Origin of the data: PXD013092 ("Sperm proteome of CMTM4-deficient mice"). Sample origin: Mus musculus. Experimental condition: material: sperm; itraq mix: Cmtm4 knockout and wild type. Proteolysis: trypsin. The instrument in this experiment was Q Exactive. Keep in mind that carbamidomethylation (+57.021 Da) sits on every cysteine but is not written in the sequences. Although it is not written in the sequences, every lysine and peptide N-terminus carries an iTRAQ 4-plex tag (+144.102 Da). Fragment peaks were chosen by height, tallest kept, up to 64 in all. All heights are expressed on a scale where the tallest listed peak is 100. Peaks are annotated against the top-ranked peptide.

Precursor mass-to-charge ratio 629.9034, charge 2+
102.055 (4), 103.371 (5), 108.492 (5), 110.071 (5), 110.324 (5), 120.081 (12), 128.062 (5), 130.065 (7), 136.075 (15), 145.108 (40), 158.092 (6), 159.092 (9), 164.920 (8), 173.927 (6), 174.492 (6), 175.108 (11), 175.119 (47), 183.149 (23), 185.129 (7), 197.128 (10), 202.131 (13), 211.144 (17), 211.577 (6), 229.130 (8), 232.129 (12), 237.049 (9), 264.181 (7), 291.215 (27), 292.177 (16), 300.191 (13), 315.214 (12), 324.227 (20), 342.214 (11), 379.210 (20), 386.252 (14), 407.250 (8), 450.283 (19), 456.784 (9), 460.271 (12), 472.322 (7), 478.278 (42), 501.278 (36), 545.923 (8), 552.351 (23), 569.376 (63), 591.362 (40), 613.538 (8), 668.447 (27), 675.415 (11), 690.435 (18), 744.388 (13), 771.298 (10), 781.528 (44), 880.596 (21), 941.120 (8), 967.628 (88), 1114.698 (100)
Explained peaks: 175.119 -> y1 | 472.322 -> y4 | 569.376 -> y5 | 668.447 -> y6 | 781.528 -> y7 | 880.596 -> y8 | 967.628 -> y9 | 292.177 -> b1 | 379.210 -> b2 | 478.278 -> b3 | 591.362 -> b4 | 690.435 -> b5 | 158.092 -> y1-NH3 | 229.130 -> y2-NH3 | 342.214 -> y3-NH3 | 552.351 -> y5-NH3 | 460.271 -> b3-H2O | 264.181 -> a1 | 450.283 -> a3 | 183.149 -> internal-PL-CO | 185.129 -> internal-LA | 197.128 -> internal-VP | 211.144 -> internal-PL | 300.191 -> internal-SVL | 324.227 -> internal-PLL | 120.081 -> Imm-F | 145.108 -> tag ion
Peptide call: FSVLVPLLAR
P(correct): 99%
Other possibilities: none in contention
Elemental formula: C58[13C]3H103N14[15N]O13
Mass error: -0.7 ppm
From protein: Peroxisomal coenzyme A diphosphatase NUDT7 (Nudt7, Q99P30)
Residues: 40-49
Observed mass: 1257.792 Da
Residues the ladder does not order: L7-A9